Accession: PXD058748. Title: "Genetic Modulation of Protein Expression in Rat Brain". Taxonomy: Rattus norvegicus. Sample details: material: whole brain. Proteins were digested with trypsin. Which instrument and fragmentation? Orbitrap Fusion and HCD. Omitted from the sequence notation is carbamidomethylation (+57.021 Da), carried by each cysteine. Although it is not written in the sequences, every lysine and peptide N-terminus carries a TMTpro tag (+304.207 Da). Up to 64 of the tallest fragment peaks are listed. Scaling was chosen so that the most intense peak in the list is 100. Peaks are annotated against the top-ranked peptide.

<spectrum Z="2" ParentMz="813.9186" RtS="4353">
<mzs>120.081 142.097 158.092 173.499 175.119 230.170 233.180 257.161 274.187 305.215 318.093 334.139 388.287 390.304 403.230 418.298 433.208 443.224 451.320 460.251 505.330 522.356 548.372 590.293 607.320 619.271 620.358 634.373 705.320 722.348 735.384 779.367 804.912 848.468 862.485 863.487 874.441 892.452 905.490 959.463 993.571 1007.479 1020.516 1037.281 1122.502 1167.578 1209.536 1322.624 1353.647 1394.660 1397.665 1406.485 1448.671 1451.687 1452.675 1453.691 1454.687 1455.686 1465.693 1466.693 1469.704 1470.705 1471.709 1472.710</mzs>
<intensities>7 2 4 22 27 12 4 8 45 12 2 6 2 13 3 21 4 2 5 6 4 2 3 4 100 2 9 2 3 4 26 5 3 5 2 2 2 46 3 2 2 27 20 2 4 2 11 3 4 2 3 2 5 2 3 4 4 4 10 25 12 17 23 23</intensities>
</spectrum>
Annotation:
175.119,y1
274.187,y2
403.230,y3
460.251,y4
607.320,y5
722.348,y6
779.367,y7
892.452,y8
1007.479,y9
1122.502,y10
1209.536,y11
418.298,b1
505.330,b2
620.358,b3
735.384,b4
848.468,b5
905.490,b6
1020.516,b7
1167.578,b8
1353.647,b10
158.092,y1-17
257.161,y2-17
443.224,y4-17
590.293,y5-17
705.320,y6-17
874.441,y8-18
390.304,a1
804.912,precursor-18^2+
318.093,int SDD
334.139,int FGE
433.208,int IGDF
120.081,immonium F
305.215,tag ion
ID: LSDDIGDFGEVR
Confidence in the match: very strong
Mods: only the fixed ones
Molecular formula: C64[13C]7H112N16[15N]2O25
Theoretical neutral mass: 1625.8222 Da
Cleavages seen: 11 of 11
From protein: Sodium- and chloride-dependent glycine transporter 1 (Slc6a9, P28572)
Taxon: Rattus norvegicus
Order not shown by the fragments: none